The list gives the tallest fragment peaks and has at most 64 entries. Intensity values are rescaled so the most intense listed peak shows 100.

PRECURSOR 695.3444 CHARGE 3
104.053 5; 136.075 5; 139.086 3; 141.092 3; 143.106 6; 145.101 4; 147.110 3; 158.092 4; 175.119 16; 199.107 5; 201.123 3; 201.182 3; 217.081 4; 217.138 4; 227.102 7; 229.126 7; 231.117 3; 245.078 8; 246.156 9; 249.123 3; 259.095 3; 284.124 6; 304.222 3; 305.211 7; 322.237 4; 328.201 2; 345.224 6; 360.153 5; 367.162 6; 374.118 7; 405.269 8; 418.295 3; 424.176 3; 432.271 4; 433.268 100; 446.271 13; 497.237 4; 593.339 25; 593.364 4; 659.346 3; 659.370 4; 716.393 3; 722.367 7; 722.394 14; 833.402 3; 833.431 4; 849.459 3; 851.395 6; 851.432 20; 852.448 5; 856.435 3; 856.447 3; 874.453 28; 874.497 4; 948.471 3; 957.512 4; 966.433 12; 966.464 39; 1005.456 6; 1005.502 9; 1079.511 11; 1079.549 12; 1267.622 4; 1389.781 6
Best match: [iTRAQ8plex]-QPEGTGMIDEEFTVAR, probability 0.99
Molecular formula: C82[13C]7H142N23[15N]O31S; Monoisotopic mass: 2083.0199 Da; Precursor error: -4.1 ppm; Explained intensity: 71%; Bond coverage: 14 of 15; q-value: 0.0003; From protein: Kinesin-like protein (KIF5B, A0ABI7ZCH8); Protein positions: 576-591; Species: Felis catus; Residues whose order the peaks leave open: P2-E3
Ions assigned:
104.053 5 = imm M; 136.075 5 = none; 139.086 3 = none; 141.092 3 = none; 143.106 6 = none; 145.101 4 = none; 147.110 3 = none; 158.092 4 = y1-NH3; 175.119 16 = y1; 199.107 5 = internal PE-CO; 201.123 3 = internal TV; 201.182 3 = none; 217.081 4 = internal DE-CO; 217.138 4 = none; 227.102 7 = internal PE; 229.126 7 = y2-NH3; 231.117 3 = none; 245.078 8 = internal DE; 246.156 9 = y2; 249.123 3 = internal FT; 259.095 3 = internal EE; 284.124 6 = internal PEG; 304.222 3 = none; 305.211 7 = none; 322.237 4 = none; 328.201 2 = y3-NH3; 345.224 6 = y3; 360.153 5 = none; 367.162 6 = none; 374.118 7 = internal DEE; 405.269 8 = a1; 418.295 3 = none; 424.176 3 = none; 432.271 4 = none; 433.268 100 = b1; 446.271 13 = y4; 497.237 4 = none; 593.339 25 = y5; 593.364 4 = none; 659.346 3 = none; 659.370 4 = b3; 716.393 3 = b4; 722.367 7 = none; 722.394 14 = y6; 833.402 3 = y7-H2O; 833.431 4 = none; 849.459 3 = none; 851.395 6 = none; 851.432 20 = y7; 852.448 5 = none; 856.435 3 = none; 856.447 3 = b6-H2O; 874.453 28 = b6; 874.497 4 = none; 948.471 3 = none; 957.512 4 = none; 966.433 12 = none; 966.464 39 = y8; 1005.456 6 = none; 1005.502 9 = b7; 1079.511 11 = none; 1079.549 12 = y9; 1267.622 4 = y11; 1389.781 6 = none

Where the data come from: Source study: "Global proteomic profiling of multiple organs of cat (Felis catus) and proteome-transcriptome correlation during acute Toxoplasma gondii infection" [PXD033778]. Source species: Felis catus. Recorded for this sample: time: 7 days post-infection. The peptides result from digestion with trypsin. MS used: TripleTOF 5600.